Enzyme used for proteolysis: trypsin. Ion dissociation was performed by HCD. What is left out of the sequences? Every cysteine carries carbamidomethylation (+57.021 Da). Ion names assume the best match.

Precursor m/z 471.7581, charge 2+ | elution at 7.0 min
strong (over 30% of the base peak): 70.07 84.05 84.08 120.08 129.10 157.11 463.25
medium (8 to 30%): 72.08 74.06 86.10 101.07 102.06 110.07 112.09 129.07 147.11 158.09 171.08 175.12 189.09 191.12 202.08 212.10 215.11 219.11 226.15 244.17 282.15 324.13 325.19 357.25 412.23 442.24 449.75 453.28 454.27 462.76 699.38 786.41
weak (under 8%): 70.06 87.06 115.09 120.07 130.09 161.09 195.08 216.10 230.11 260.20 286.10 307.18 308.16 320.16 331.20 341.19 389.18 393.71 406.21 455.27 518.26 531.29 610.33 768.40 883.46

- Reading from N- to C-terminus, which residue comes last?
  Residue: arginine (R).

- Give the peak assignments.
  70.07 is immonium P, 74.06 is immonium T, 112.09 is immonium R-NH3, 157.11 is y1-H2O, 158.09 is y1-NH3, 175.12 is y1, 215.11 is y2-NH3, 393.71 is y8^2, 412.23 is b4, 462.76 is prec-H2O^2, 463.25 is prec-NH3^2, 531.29 is y5, 610.33 is b6, 768.40 is b8, 786.41 is y8

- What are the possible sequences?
  RPSAPTTGR
Match probability: 90%

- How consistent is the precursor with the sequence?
  Compared with the calculated m/z (471.7594), the error amounts to -2.8 ppm.